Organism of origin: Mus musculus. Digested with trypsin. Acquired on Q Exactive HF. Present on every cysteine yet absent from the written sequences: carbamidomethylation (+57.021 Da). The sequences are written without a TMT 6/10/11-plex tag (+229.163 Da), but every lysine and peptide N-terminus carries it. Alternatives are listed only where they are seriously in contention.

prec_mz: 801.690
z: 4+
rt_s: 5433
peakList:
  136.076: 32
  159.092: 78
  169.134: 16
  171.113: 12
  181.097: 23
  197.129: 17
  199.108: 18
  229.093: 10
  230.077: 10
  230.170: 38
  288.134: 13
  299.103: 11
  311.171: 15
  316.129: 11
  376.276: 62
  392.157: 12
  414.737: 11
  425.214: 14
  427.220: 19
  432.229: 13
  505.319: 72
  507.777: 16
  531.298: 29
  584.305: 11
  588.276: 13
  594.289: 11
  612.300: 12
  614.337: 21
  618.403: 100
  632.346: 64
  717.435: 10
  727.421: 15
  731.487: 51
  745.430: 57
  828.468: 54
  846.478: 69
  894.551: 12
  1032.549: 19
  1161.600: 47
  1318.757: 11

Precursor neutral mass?
The expression (m/z − 1.00728) × 4 evaluates to 3202.731 Da.

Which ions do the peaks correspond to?
y3 618.403 | immonium W 159.092 | y2 505.319 | b6 846.478 | b4 632.346 | y1 376.276 | b5 745.430 | b6-H2O 828.468 | y4 731.487 | b8 1161.600 | intact tag 230.170 | immonium Y 136.076 | b3 531.298 | int PT-H2O 181.097 | b4-H2O 614.337 | int PTID 427.220 | b7 1032.549 | int PT 199.108 | int PV 197.129 | int PV-CO 169.134 | b5-H2O 727.421 | int PVN 311.171 | int PVNN 425.214 | b2 432.229 | int PVNNY 588.276 | int TW 288.134 | int PT-CO 171.113 | y5 894.551 | int NNY 392.157 | y9 1318.757 | int WE 316.129 | int DGG 230.077 | a5 717.435 | int NN 229.093

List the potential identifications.
DSVTITWEIPTIDGGAPVNNYIIEK (near certain, 99%)

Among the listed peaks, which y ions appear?
y1, y2, y3, y4, y5 and y9.

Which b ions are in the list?
b2, b3, b4, b5, b6, b7 and b8.

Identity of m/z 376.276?
The peak at m/z 376.276 belongs to y1, i.e. the last residue (K), charge 1+.